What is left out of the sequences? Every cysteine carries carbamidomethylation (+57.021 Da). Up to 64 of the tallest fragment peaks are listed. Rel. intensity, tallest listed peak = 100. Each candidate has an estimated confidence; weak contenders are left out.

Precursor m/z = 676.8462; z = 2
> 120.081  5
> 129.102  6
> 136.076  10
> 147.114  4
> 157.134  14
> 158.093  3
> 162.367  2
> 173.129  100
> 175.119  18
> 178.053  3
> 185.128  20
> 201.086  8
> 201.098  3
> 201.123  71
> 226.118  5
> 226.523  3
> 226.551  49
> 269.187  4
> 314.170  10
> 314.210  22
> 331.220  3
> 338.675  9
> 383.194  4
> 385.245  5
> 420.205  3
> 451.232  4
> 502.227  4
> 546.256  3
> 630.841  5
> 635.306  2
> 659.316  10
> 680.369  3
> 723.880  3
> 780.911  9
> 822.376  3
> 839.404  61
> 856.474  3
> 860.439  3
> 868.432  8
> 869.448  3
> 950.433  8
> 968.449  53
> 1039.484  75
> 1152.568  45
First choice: SILAEYPQFER, 99%
Mods: none
Mass error: +0.5 ppm
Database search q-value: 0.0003
Protein match: 60S acidic ribosomal protein P0 (FOMPIDRAFT_1025519, S8DY94)
Measured neutral mass: 1351.678 Da
Order taken from the database: S1-I2, P7-Q8, F9-E10
Matched peaks: 120.081 = Imm-F, 136.076 = Imm-Y, 157.134 = internal LA-CO, 158.093 = y(1)-NH3, 173.129 = a(2), 175.119 = y(1), 185.128 = internal LA, 201.086 = internal AE, 201.123 = b(2), 226.118 = internal PQ, 314.170 = internal LAE, 314.210 = b(3), 338.675 = y(5)++, 385.245 = b(4), 420.205 = y(6)++, 451.232 = y(3), 502.227 = internal PQFE, 659.316 = y(5)-NH3, 822.376 = y(6)-NH3, 839.404 = y(6), 950.433 = y(7)-H2O, 968.449 = y(7), 1039.484 = y(8), 1152.568 = y(9)

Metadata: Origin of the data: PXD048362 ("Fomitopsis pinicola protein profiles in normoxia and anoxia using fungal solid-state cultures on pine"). The biological source of the sample is Fomitopsis pinicola. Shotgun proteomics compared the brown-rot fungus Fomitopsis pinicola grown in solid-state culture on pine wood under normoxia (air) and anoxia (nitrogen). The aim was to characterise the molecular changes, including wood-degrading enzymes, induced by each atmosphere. Proteolysis: trypsin. The mass spectrometer was Orbitrap Exploris 480.